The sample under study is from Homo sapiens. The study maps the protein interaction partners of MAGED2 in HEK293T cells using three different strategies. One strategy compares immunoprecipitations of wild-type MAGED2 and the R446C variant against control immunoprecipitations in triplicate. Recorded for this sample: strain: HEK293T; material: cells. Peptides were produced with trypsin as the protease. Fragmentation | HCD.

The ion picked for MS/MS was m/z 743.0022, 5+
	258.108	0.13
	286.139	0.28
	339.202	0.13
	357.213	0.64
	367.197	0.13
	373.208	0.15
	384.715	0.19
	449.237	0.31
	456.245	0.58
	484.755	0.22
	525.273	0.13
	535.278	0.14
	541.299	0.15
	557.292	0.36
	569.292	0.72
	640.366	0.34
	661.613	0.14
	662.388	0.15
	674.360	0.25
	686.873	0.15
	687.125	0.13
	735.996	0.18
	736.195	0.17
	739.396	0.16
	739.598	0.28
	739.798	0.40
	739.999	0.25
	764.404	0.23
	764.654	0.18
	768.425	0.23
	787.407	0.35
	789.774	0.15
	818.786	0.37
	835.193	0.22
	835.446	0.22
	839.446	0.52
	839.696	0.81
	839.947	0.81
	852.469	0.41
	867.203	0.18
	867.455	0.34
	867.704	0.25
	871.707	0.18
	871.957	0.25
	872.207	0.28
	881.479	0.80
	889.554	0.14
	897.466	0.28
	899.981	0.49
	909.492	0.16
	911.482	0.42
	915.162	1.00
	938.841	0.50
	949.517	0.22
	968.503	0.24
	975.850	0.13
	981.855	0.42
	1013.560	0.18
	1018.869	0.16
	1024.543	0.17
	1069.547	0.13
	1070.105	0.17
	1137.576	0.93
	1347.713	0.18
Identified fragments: 258.11 internal-QE, 339.20 b3-H2O, 357.21 b3, 373.21 y3, 384.72 b7²⁺, 449.24 b8²⁺, 456.25 y8²⁺, 484.76 b9²⁺, 525.27 y14³⁺, 535.28 b10²⁺, 541.30 b5, 557.29 y5, 569.29 y10²⁺, 640.37 b6, 662.39 internal-PKPEPI, 674.36 y12²⁺, 739.40 prec-H2O⁵⁺, 739.60 prec-NH3⁵⁺, 739.80 prec-NH3⁵⁺ isotope, 740.00 prec-NH3⁵⁺ 2nd isotope, 768.43 b7, 787.41 y14²⁺, 789.77 y21³⁺, 818.79 y22³⁺, 852.47 y23³⁺, 881.48 y24³⁺, 897.47 b8, 899.98 y16²⁺, 911.48 y8, 915.16 y25³⁺, 938.84 y26³⁺, 949.52 y17²⁺, 968.50 b9, 981.86 y27³⁺, 1013.56 y18²⁺, 1024.54 y28³⁺, 1069.55 b10, 1070.11 y19²⁺, 1137.58 y10, 1347.71 y12
Potential peptides:
#1 VKEPSVQEATSTSDILKVPKPEPIPEPKEPSPEK | confident
Chemical formula: C165H272N40O56 | Share of listed intensity explained: 68% | Bond coverage: 20 of 33 | Species: Homo sapiens | Measured neutral mass: 3709.975 Da | Order not fixed by the main ion series: V1-E3, P4-S5, D14-I15, P19-K20, P21-E22, P23-I24, P25-E26, P27-E29, P30-S31, P32-K34